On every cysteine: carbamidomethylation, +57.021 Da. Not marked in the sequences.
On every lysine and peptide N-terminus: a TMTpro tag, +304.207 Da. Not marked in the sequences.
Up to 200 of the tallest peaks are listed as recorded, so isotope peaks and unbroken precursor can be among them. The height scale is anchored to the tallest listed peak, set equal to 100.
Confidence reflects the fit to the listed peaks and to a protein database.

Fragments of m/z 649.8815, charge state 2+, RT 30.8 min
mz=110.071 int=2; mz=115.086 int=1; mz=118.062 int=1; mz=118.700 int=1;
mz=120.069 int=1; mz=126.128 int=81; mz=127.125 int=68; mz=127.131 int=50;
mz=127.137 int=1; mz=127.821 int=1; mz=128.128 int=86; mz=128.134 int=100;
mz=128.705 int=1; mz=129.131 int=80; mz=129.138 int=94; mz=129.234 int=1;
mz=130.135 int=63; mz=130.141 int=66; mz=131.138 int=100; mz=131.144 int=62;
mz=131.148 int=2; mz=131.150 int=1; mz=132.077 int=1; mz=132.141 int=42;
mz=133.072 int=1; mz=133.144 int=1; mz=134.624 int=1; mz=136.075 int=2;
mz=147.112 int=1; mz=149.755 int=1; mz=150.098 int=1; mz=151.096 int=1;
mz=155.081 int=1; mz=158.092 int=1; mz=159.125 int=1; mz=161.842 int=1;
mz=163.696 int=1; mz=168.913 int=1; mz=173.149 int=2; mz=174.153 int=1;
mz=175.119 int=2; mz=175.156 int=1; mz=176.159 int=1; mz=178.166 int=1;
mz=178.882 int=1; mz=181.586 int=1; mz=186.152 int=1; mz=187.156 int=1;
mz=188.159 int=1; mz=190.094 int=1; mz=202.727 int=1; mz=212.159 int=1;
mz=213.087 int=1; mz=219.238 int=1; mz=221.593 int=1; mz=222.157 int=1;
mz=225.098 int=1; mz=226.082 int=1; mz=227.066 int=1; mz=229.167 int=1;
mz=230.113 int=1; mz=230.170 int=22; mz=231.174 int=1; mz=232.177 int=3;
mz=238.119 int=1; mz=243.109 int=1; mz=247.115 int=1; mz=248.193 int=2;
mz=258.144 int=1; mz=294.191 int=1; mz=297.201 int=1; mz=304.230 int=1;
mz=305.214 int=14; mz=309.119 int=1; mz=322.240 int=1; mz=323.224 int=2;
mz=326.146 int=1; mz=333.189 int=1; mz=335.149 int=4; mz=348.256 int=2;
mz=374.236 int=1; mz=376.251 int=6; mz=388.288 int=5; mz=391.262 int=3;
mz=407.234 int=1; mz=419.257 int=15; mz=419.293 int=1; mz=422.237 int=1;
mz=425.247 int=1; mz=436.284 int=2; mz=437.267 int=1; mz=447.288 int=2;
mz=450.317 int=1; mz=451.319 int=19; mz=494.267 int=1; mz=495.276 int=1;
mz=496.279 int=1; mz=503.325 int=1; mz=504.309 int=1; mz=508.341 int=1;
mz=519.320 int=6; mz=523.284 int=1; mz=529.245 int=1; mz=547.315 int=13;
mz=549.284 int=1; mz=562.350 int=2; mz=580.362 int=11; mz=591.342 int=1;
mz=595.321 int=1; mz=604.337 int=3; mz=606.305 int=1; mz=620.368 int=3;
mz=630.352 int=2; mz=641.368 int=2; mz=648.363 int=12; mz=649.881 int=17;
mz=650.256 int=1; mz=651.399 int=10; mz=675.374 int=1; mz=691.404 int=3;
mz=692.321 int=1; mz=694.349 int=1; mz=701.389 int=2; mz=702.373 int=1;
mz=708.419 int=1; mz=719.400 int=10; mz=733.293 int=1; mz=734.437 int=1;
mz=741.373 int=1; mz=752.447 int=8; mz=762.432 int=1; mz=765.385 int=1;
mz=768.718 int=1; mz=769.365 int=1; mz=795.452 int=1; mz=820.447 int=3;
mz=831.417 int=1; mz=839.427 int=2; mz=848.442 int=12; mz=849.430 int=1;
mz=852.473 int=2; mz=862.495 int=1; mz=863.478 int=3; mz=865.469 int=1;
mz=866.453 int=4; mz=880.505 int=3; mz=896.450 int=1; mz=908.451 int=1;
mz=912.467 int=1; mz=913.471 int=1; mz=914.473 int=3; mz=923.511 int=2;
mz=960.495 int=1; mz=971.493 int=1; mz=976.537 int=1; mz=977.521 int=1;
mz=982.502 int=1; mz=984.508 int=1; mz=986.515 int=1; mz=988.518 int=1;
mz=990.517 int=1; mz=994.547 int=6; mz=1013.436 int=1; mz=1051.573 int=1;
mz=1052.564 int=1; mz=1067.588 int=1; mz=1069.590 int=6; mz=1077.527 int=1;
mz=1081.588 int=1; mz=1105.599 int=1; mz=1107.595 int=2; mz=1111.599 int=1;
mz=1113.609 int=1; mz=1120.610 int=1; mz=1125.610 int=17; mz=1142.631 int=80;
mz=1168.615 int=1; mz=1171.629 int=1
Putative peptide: AAGSQEK - confident
Mods: only the fixed ones; Elemental formula: C43[13C]14H97N11[15N]4O18; Precursor mass error: -0.2 ppm; Matched intensity: 76%; Backbone bonds with an ion: 6 of 6; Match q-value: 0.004; Protein: Talin-1 (Tln1, P26039); Location: 2037-2043; Species: Mus musculus; Cleavage: one end was not made by the enzyme
Peak annotations:
126.128  reporter ion
127.125  reporter ion
127.131  reporter ion
127.137  reporter ion
128.128  reporter ion
128.134  reporter ion
129.131  reporter ion
129.138  reporter ion
130.135  reporter ion
130.141  reporter ion
131.138  reporter ion
131.144  reporter ion
131.148  reporter ion
131.150  reporter ion
132.141  reporter ion
133.144  reporter ion
305.214  whole tag
348.256  a1+
376.251  b1+
419.293  a2+
447.288  b2+
451.319  y1+
504.309  b3+
562.350  y2-H2O+
580.362  y2+
591.342  b4+
641.368  prec-NH3++
649.881  prec++
691.404  a5+
701.389  b5-H2O+
702.373  b5-NH3+
708.419  y3+
719.400  b5+
795.452  y4+
820.447  a6+
831.417  b6-NH3+
848.442  b6+
852.473  y5+
923.511  y6+

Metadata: This sample is of Mus musculus origin. The sample: material: chondrocytes; extract: total protein (unenriched); fraction: 01. The enzyme used for digestion was trypsin. Instrument: Orbitrap Fusion Lumos.